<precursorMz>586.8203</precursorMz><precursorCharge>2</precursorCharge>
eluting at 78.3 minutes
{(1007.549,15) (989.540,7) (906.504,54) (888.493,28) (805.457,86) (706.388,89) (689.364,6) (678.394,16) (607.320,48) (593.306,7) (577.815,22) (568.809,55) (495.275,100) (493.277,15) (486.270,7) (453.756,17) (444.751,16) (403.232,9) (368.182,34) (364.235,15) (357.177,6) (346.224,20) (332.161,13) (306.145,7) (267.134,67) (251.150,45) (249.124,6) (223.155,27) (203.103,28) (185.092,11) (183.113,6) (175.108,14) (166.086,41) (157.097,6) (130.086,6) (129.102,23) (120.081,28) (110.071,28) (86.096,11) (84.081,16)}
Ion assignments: 166.086 y1 | 267.134 y2 | 368.182 y3 | 251.150 b2 | 364.235 b3 | 493.277 b4 | 607.320 b5 | 706.388 b6 | 805.457 b7 | 403.232 b7++ | 906.504 b8 | 453.756 b8++ | 1007.549 b9 | 249.124 y2-H2O | 346.224 b3-H2O | 689.364 b6-NH3 | 888.493 b8-H2O | 444.751 b8-H2O++ | 989.540 b9-H2O | 495.275 b9-H2O++ | 223.155 a2 | 678.394 a6 | 577.815 parent-H2O++ | 175.108 internal TT-CO | 185.092 internal TT-H2O | 203.103 internal TT | 357.177 internal IEN | 86.096 immonium L/I | 110.071 immonium H | 120.081 immonium F
Sequence: HLIENVVTTF (firm)
PTMs: none; Theoretical neutral mass: 1171.6237 Da; Error: +2.0 ppm; Explained intensity: 86%; From protein: Laminin subunit beta-1 (LAMB1, P07942); Neutral mass: 1171.626 Da

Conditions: The origin of the sample is Homo sapiens. Sample details: run type: fraction series; strain: SK-N-MC expressing HLA-A*02:01; material: cells; health: Ewing sarcoma; treatment: interferon gamma; dose: 100 IU/mL; time: 24 h; extract: HLA class I peptides (bb7.2 immunoprecipitation); fraction: 5. Measurement was carried out with no protease digestion. Note that the data were acquired on Orbitrap Fusion with HCD fragmentation.